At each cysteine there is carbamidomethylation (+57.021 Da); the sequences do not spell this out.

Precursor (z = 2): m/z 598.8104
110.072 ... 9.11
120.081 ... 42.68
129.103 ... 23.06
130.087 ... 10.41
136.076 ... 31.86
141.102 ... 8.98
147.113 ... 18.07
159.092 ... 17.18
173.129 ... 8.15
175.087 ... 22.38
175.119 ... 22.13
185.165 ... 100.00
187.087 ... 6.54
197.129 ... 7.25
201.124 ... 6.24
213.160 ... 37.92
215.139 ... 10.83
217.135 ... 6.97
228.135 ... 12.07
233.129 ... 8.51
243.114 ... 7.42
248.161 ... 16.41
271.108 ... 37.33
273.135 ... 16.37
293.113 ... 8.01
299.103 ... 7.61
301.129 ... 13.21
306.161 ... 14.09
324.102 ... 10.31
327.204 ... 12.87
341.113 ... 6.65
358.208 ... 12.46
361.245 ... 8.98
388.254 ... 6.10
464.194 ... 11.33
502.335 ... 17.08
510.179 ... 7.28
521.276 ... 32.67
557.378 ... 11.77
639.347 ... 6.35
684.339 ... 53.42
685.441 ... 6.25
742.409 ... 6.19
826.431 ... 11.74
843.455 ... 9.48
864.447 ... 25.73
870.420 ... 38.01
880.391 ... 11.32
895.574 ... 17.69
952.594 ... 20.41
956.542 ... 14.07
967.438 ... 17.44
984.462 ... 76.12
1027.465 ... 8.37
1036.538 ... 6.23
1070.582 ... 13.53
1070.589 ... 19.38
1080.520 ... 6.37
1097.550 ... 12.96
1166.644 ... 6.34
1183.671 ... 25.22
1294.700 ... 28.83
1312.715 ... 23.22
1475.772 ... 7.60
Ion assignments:
129.103	y1-H2O
130.087	y1-NH3
136.076	Imm-Y
147.113	y1
159.092	Imm-W
185.165	a2
197.129	internal IT-H2O
213.160	b2
215.139	internal IT
228.135	internal LN
248.161	y2
273.135	internal NW-CO
301.129	internal NW
324.102	internal YC
327.204	b3
361.245	y3
464.194	internal NWY
510.179	internal WYC
521.276	y4
684.339	y5
870.420	y6
967.438	y7-NH3
984.462	y7
1080.520	y8-NH3
1097.550	y8
Leading candidate: VLNWYCITK
Certainty: confident
Molecular formula: C56H85N13O14S | Precursor error: +0.2 ppm | Share of listed intensity explained: 53% | Backbone bonds with an ion: 8 of 8 | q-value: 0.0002 | Residues whose order the peaks leave open: none

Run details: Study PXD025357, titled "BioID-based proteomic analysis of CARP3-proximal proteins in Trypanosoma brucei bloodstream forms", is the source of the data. The origin of the sample is Trypanosoma brucei. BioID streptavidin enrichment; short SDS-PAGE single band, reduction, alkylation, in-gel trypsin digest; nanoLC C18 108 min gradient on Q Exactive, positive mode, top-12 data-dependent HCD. The sample: material: cells; time: bloodstream form. The enzyme used for digestion was trypsin. The peptides were measured on Q Exactive. Charge deconvolution was applied to those fragments whose charge was readable.